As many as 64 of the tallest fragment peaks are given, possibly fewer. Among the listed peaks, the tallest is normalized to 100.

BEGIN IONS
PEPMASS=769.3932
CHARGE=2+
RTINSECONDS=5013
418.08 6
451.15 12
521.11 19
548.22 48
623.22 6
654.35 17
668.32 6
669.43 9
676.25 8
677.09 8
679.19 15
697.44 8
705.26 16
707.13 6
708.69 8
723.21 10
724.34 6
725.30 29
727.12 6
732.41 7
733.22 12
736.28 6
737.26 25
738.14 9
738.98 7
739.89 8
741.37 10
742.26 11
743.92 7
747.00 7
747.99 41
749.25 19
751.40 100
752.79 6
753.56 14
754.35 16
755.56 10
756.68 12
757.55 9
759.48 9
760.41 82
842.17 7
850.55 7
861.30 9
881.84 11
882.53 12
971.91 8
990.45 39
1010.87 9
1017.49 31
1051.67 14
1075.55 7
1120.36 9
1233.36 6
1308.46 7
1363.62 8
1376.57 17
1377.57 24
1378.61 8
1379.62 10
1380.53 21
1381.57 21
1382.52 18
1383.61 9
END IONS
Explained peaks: 679.19 b4, 705.26 y6, 760.41 precursor-H2O(2+), 1120.36 y11, 1363.62 b11
Best candidate: [+304.2071]-LSSSPGEQASDR
Certainty: 0.90
Elemental formula: C56[13C]7H105N17[15N]2O25 | Explained intensity: 13% | Bond coverage: 4 of 11 | From protein: Midasin (Mdn1, A2ANY6) | Protein positions: 278-289 | Observed mass: 1536.772 Da

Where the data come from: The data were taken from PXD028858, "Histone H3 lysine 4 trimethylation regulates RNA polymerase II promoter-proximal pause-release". Sample: Mus musculus. Recorded for this sample: strain: E14 embryonic stem cells, DPY30-mAID; material: cells; extract: immunoprecipitate; mixed conditions: vehicle (DMSO) 0 h and auxin 8 h; anti-RNA polymerase II and IgG control pull-downs. The peptides come from proteins digested with trypsin. Acquisition: CID on Orbitrap Fusion Lumos. Fragments were measured at unit resolution, so match them within 0.5 m/z.